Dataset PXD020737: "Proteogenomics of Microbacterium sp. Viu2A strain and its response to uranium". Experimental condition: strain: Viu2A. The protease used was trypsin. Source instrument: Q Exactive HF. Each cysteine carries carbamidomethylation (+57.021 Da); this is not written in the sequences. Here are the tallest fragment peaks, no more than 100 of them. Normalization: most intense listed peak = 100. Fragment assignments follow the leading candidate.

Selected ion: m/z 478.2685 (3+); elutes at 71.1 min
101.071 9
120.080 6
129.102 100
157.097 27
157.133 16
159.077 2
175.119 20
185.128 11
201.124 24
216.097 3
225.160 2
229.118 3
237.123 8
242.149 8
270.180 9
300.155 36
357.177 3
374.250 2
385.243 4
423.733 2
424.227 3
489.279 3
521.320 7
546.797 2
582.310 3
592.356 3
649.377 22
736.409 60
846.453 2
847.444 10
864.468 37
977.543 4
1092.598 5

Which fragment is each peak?
Q immonium 101.071 | F immonium 120.080 | a2 129.102 | b2 157.097 | internal LA-CO 157.133 | y1 175.119 | internal LA 185.128 | internal DI-CO 201.124 | internal QS 216.097 | internal DI 229.118 | internal IQ 242.149 | b3 270.180 | internal LAD 300.155 | internal DIQ 357.177 | y3 374.250 | y8-H2O²⁺ 423.733 | y8-NH3²⁺ 424.227 | y9²⁺ 489.279 | y4 521.320 | y10²⁺ 546.797 | y11²⁺ 582.310 | y5 592.356 | y6 649.377 | y7 736.409 | y8-H2O 846.453 | y8-NH3 847.444 | y8 864.468 | y9 977.543

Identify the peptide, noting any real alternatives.
GVLADIQSGAFAKR
Assignment confidence: 0.99